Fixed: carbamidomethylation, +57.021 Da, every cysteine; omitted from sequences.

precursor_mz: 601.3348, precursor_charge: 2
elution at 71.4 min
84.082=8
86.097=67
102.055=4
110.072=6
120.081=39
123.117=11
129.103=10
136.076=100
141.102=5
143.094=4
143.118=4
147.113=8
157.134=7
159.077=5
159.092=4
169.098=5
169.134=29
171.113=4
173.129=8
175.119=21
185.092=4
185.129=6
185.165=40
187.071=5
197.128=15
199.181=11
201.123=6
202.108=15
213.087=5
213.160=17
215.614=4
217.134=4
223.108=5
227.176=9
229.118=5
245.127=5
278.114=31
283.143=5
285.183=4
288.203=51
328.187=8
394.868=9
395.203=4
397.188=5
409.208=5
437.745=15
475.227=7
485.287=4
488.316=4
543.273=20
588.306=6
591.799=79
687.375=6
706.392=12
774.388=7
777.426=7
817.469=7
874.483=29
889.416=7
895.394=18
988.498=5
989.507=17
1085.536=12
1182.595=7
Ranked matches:
#1 VLDPASMLTVR - high
Modifications: none | Monoisotopic mass: 1200.6536 Da | Mass error: +1.2 ppm | Share of listed intensity explained: 27% | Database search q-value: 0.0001 | Protein: Peptidyl-prolyl cis-trans isomerase (Esi_0037_0010, D8LLJ7) | Species: Ectocarpus siliculosus | Neutral mass: 1200.655 Da | Order not fixed by the main ion series: V1-L2, S6-M7, L8-V10
Matched peaks: 86.097 [imm L/I] | 175.119 [y1] | 185.165 [a2] | 213.160 [b2] | 328.187 [b3] | 437.745 [y8²⁺] | 488.316 [y4] | 706.392 [y6] | 777.426 [y7] | 874.483 [y8] | 989.507 [y9]
Another precursor seems to contribute: GGYFPVPPVDSFHDIR, 3+, precursor 601.63. Ions: 278.114 [b3] | 288.203 [y2] | 774.388 [y6] | 889.416 [y7] | 1085.536 [y9] | 1182.595 [y10]

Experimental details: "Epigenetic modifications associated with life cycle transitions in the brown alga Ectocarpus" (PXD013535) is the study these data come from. The sample originates from Ectocarpus siliculosus. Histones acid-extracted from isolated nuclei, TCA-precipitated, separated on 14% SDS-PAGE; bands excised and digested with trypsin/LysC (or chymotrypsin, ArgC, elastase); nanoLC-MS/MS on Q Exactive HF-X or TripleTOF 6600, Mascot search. The sample: strain: Ec32; material: histones from isolated nuclei; extract: acid-extracted histones, SDS-PAGE gel band, protease digest. Protein cleavage by trypsin. Spectra were acquired by HCD fragmentation; the instrument was Q Exactive HF-X.